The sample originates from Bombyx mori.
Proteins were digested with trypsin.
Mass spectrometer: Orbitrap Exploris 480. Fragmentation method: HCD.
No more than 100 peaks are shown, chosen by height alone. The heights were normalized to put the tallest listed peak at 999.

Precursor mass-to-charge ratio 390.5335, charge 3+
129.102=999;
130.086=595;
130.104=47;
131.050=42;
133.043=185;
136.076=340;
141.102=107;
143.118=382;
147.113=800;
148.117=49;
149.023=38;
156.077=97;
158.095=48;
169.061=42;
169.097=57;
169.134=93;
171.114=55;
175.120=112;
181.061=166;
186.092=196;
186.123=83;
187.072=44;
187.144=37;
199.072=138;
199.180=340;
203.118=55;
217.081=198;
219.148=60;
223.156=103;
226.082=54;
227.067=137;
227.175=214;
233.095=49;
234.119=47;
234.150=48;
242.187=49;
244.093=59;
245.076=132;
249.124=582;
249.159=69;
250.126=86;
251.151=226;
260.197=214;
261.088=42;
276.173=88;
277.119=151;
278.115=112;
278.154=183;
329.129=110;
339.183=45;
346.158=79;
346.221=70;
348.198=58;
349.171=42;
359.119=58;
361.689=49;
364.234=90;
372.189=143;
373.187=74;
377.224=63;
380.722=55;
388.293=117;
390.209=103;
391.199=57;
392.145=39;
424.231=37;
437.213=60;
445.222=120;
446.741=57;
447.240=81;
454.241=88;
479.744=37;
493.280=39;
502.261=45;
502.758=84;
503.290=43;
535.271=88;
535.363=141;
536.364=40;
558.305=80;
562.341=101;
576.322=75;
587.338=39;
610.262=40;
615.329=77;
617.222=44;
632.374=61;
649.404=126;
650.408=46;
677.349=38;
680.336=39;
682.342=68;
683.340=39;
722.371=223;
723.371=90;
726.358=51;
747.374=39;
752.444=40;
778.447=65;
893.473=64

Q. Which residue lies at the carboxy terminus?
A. Lysine, written K.

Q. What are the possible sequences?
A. FEDENFKLK
Confidence: 0.99

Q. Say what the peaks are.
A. y1+ at 147.113; y2+ at 260.197; y3+ at 388.293; y4+ at 535.363; y5+ at 649.404; y6+ at 778.447; y7+ at 893.473; y7++ at 447.240; b2+ at 277.119; b3+ at 392.145; y1-H2O+ at 129.102; y1-NH3+ at 130.086; y2-H2O+ at 242.187; y5-NH3+ at 632.374; y6-H2O++ at 380.722; y8-H2O++ at 502.758; b5-H2O+ at 617.222; a2+ at 249.124; internal-DEN at 359.119; y1-H2O+ isotope at 130.104; y1+ isotope at 148.117; a2+ isotope at 250.126; y4+ isotope at 536.364; y5+ isotope at 650.408

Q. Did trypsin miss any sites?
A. The count is 1, after K7.

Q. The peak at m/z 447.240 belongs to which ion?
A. The ion y7++ accounts for m/z 447.240: the last 7 residues (DENFKLK), charge 2+.

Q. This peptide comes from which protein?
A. Peptidyl-prolyl cis-trans isomerase (733019, Q1HPL6), residues 109 to 117.